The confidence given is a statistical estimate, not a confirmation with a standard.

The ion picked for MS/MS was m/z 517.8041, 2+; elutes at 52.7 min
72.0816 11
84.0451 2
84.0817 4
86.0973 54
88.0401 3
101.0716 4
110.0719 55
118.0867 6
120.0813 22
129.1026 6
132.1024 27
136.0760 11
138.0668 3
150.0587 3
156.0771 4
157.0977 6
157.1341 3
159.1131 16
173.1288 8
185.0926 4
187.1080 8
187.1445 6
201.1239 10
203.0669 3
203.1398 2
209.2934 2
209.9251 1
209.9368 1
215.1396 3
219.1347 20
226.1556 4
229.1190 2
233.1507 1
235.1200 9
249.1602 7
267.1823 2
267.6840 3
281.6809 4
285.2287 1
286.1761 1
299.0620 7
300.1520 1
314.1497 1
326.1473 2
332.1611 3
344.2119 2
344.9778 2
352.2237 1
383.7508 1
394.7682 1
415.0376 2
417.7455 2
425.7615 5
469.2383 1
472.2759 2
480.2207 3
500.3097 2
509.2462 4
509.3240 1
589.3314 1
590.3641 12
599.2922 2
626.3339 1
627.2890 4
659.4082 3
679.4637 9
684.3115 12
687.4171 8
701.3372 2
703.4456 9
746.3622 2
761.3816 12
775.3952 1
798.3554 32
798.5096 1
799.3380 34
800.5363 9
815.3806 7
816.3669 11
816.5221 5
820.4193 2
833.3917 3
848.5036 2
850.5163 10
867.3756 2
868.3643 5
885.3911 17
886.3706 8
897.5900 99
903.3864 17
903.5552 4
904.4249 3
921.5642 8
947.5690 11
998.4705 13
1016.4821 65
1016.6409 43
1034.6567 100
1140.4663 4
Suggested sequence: SPFLSKRSL, firm
PTMs: none | Calculated mass: 1033.5920 Da | Matched intensity: 20% | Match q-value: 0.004 | Protein match: Cyclin-dependent kinase 12 (CDK12, Q9NYV4) | Position in protein: 334-342
Fragment annotation: 132.1024 (y1 +L), 219.1347 (y2 +S), 590.3641 (y5 +SKR), 703.4456 (y6 +L), 352.2237 (y6²⁺), 850.5163 (y7 +F), 425.7615 (y7²⁺), 947.5690 (y8 +P), 185.0926 (b2 +SP), 332.1611 (b3 +F), 201.1239 (y2-H2O), 314.1497 (b3-H2O), 157.0977 (a2), 84.0817 (Imm-K-NH3), 86.0973 (Imm-L/I), 120.0813 (Imm-F)

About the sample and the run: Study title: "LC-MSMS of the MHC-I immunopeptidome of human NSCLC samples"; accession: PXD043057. Sampled organism(s): Homo sapiens. Recorded for this sample: material: lung tumor tissue; clinical group: non-small cell lung carcinoma; extract: MHC class I immunoprecipitation (W6/32), eluted peptides. Note that the peptides were measured with no protease digestion. MS/MS acquired on orbitrap.